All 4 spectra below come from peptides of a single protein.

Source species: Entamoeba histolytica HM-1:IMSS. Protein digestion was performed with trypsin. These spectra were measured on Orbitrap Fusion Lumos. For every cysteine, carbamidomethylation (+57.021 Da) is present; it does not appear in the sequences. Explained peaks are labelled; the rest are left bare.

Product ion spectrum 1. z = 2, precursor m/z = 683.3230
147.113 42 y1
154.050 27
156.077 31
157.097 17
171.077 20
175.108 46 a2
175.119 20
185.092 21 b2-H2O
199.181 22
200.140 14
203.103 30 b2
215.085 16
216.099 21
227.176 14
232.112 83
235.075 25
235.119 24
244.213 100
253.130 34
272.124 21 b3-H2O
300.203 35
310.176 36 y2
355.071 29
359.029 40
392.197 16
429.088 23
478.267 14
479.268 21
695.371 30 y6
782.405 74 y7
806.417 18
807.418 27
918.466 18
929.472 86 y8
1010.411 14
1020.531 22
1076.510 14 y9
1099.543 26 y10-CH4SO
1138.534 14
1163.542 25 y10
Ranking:
1) TTSM(ox)FSSANLYK, very high

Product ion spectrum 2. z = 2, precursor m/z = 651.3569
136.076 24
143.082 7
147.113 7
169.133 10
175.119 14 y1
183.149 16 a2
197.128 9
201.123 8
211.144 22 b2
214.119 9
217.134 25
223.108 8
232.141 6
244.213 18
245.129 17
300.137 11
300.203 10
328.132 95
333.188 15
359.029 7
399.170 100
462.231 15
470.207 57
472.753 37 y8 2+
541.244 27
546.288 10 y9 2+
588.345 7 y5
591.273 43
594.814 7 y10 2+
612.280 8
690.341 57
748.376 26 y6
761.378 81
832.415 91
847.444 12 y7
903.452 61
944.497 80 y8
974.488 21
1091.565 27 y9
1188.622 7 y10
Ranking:
1) IPFPVCITQAR, very high

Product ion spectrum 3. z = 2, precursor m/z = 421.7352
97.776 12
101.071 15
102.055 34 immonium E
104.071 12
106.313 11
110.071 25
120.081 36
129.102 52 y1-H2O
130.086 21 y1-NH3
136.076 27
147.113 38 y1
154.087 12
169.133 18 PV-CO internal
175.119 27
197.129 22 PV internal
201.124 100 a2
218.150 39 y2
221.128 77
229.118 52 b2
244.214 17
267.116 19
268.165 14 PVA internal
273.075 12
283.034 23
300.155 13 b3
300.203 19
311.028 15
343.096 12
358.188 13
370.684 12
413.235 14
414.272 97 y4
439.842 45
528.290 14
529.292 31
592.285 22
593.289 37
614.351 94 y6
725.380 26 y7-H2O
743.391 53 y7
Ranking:
1) VEAEPVAK, very high

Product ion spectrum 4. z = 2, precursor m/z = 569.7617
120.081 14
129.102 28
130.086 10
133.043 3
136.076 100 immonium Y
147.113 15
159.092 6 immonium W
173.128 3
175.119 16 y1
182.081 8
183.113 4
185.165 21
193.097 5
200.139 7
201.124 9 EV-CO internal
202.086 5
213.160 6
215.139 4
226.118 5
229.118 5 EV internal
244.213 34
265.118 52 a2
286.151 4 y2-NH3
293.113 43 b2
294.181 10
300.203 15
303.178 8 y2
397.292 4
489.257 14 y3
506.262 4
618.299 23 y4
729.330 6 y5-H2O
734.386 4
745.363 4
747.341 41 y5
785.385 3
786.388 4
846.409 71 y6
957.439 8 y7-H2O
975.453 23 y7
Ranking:
1) YEVEEWQR, very high

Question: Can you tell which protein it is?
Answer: Oxysterol binding protein, putative (EHI_023470, C4LUQ6).

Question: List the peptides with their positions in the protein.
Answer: VEAEPVAK (39-46), IPFPVCITQAR (70-80), TTSMFSSANLYK (255-266), YEVEEWQR (346-353).

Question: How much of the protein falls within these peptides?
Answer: Out of 410 residues, 39; that is 10%.